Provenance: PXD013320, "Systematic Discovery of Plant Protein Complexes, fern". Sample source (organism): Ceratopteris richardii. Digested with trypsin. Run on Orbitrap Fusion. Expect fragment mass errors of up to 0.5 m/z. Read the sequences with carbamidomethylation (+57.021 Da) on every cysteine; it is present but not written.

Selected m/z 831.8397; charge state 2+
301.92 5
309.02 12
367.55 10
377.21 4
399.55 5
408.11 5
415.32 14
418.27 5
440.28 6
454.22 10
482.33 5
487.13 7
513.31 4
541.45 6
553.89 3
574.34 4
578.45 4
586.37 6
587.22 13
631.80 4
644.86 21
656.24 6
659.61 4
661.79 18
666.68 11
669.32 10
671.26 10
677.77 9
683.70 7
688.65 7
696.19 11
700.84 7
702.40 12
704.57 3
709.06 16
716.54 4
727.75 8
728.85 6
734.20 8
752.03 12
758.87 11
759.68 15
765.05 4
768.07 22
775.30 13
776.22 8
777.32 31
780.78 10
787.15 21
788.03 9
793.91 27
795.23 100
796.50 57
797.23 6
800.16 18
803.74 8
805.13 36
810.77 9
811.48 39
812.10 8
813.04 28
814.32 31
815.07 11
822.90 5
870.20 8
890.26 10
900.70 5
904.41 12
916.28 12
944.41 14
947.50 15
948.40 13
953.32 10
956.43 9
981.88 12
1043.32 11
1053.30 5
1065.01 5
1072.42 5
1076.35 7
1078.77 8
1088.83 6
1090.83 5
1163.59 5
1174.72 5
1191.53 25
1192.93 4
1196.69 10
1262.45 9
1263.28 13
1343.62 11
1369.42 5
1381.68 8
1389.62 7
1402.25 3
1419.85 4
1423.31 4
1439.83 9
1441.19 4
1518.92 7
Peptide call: EGDVADEGDSNSGPADK (0.90)
Mods: none; Formula: C64H99N19O33; Calculated mass: 1661.6653 Da; Mass error: -0.3 ppm; Backbone bonds with an ion: 9 of 16; Order not shown by the fragments: E1-D3, S10-N11, G13-K17
Explained peaks: 301.92 b3, 454.22 b5-18, 487.13 y5, 574.34 y6, 587.22 b6, 631.80 y13^2+, 671.26 y7-17, 775.30 y8, 776.22 y8 isotope, 822.90 prec-18^2+, 870.20 b9-18, 890.26 y9, 947.50 y10, 1072.42 b11-17, 1076.35 y11, 1191.53 y12, 1262.45 y13, 1343.62 y14-18